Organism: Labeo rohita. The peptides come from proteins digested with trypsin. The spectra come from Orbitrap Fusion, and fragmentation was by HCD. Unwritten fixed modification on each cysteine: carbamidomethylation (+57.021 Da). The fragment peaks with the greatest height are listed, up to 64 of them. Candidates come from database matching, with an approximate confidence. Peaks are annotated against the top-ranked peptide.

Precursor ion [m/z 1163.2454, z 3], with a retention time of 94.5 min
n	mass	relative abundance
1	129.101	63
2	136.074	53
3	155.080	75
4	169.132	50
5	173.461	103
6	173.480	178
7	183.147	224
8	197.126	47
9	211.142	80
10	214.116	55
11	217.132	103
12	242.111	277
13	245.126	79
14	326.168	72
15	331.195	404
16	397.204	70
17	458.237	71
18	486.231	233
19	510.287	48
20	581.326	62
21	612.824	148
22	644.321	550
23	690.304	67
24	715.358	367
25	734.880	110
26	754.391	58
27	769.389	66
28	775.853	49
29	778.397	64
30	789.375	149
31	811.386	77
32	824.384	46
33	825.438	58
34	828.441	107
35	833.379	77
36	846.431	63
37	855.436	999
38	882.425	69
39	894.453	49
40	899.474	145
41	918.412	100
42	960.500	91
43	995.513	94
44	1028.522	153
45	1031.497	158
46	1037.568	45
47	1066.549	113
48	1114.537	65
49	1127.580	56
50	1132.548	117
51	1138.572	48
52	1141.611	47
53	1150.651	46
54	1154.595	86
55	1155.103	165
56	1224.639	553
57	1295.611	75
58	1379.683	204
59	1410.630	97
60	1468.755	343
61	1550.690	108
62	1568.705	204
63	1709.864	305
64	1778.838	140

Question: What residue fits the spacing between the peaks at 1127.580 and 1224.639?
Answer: A difference of 97.059 is observed; it matches proline (P), residue mass 97.053.

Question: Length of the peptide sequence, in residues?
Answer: 33 residues.

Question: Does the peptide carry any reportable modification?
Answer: No reportable modification.

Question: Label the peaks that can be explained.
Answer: 331.195 [y3 +PSK], 644.321 [y6 +PTD], 715.358 [y7 +A], 828.441 [y8 +I], 899.474 [y9 +A], 1028.522 [y10 +E], 1127.580 [y11 +V], 1224.639 [y12 +P], 612.824 [y12(2+)], 1468.755 [y14 +PF], 734.880 [y14(2+)], 778.397 [y15(2+) +S], 1709.864 [y17 +PG], 855.436 [y17(2+)], 960.500 [y19(2+) +PI], 690.304 [b6], 789.375 [b7 +V], 918.412 [b8 +E], 1031.497 [b9 +L], 1132.548 [b10 +T], 1295.611 [b11 +Y], 1410.630 [b12 +D], 1568.705 [b14 +GT], 833.379 [b15(2+) +P], 1778.838 [b16 +I], 129.101 [y1-H2O], 769.389 [y15-H2O(2+)], 846.431 [y17-H2O(2+)], 1114.537 [b10-H2O], 1550.690 [b14-H2O], 775.853 [b14-H2O(2+)], 155.080 [internal-GP], 169.132 [internal-PV-CO], 183.147 [internal-PI-CO], 197.126 [internal-PV], 211.142 [internal-PI], 217.132 [internal-PF-CO], 242.111 [internal-PGS], 245.126 [internal-PF], 326.168 [internal-PVE], 397.204 [internal-PVEA], 486.231 [internal-PGSPF], 510.287 [internal-PVEAI], 581.326 [internal-PVEAIA], 136.074 [Y immonium]

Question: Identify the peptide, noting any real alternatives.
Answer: DKGPYEVELTYDGTPIPGSPFPVEAIAPTDPSK - 0.99

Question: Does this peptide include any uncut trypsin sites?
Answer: 1, C-terminal to K2.

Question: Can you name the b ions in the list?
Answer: b6, b7, b8, b9, b10, b11, b12, b14, b15 and b16.

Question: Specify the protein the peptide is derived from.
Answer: Filamin-A-like isoform X2 (ROHU_022969, A0A498MUQ8), residues 1013 to 1045; it is shared, with other genes numbering 1.